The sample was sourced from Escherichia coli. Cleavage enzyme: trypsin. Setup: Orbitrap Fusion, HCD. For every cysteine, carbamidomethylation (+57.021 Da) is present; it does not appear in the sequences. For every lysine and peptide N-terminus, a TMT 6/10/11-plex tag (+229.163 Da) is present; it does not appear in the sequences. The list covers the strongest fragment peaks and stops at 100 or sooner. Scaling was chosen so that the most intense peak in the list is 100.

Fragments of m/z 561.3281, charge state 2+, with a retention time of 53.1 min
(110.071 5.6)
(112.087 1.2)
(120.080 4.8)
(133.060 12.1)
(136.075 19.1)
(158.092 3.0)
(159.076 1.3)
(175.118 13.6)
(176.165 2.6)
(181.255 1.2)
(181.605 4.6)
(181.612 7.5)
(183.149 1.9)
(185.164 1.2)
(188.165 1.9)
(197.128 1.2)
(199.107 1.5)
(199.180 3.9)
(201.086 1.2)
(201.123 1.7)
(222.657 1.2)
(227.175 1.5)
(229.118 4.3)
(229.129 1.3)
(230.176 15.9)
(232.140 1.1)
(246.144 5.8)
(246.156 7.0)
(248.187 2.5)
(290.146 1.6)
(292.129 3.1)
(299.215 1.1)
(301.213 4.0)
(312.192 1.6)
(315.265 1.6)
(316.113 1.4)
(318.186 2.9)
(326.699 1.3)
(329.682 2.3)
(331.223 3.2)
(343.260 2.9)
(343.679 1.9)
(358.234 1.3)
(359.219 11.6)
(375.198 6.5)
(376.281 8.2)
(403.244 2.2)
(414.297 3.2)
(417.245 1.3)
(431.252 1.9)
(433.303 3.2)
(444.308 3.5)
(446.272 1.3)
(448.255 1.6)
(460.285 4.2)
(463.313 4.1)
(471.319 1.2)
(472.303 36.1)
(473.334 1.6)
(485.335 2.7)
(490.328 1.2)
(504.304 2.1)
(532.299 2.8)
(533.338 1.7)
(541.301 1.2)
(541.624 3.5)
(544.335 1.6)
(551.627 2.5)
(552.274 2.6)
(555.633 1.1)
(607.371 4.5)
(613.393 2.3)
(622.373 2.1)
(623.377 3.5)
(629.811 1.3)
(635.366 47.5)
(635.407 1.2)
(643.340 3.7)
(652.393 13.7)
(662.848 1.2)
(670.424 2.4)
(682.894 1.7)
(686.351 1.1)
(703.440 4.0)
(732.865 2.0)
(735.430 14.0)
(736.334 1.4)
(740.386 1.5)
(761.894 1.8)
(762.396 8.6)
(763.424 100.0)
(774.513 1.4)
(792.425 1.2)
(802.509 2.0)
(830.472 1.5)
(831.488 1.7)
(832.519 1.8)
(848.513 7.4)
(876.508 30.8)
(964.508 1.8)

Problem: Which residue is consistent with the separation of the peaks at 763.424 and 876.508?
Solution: The match is leucine or isoleucine (L/I): gap 113.084, residue mass 113.084.

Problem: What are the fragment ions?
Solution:
133.060,y1+ +N
246.144,y2+ +I
359.219,b1+ +E
472.303,b2+ +I
635.366,b3+ +Y
763.424,b4+ +Q
876.508,b5+ +L
229.118,y2-NH3+
331.223,a1+
444.308,a2+
607.371,a3+
735.430,a4+
848.513,a5+
199.180,internal LI-CO
227.175,internal LI
292.129,internal YQ
136.075,Imm-Y

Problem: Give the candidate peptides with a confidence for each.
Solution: EIYQLIN
Estimated probability: 95%
Other possibilities: -

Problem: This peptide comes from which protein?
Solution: Ribose import ATP-binding protein RbsA 1 (rbsA1, Q8XAW7), residues 433 to 439.

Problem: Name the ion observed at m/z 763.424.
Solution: The annotation at m/z 763.424 is b4+, which stands for the first 4 residues (EIYQ), charge 1+.